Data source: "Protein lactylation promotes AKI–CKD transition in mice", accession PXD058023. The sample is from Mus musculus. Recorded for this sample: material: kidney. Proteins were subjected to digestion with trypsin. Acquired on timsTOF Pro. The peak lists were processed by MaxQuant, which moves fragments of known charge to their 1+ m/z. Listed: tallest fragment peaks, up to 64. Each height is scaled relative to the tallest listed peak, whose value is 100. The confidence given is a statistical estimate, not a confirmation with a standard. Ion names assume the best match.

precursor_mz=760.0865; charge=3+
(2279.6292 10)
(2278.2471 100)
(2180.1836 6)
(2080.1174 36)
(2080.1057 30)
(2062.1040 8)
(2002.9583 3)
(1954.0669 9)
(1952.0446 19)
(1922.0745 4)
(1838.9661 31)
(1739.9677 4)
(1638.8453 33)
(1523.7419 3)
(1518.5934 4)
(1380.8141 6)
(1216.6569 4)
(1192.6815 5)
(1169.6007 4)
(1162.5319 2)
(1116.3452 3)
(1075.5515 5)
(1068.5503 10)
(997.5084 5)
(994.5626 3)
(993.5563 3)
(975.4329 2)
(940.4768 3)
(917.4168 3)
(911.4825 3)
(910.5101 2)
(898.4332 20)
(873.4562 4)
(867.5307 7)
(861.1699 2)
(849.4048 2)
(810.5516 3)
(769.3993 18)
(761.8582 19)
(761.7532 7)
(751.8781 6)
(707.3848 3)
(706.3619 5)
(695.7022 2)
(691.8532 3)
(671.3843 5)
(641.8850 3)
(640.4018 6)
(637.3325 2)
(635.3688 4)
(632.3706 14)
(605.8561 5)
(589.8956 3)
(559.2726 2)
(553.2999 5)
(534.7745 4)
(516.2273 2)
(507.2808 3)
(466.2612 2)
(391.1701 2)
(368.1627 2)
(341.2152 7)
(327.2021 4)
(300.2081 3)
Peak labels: 769.3993 y(7); 898.4332 y(8) +E; 997.5084 y(9) +V; 1068.5503 y(10) +A; 534.7745 y(10)^2; 1169.6007 y(11) +T; 706.3619 y(13)^2 +EL; 1638.8453 y(15) +NL; 1838.9661 y(16) +K(lac); 1952.0446 y(17) +L; 2080.1057 y(18) +Q; 327.2021 b(3) +VVQ; 640.4018 b(5) +LK(lac); 867.5307 b(7) +NL; 605.8561 b(10)^2 +ELT; 1380.8141 b(12) +AV; 911.4825 y(16)-NH3^2; 2062.1040 y(18)-H2O; 1192.6815 b(10)-H2O; 632.3706 b(11)-H2O^2; 2278.2471 precursor
Assignment: VVQLK(lac)NLELTAVEGSDVHVR
Match probability: 0.90
Next best: none in contention
Formula: C99H168N28O33; Mass error: +2.1 ppm; Measured neutral mass: 2277.238 Da; Stretches of unproven order: N6-L7, E8-L9, G14-R20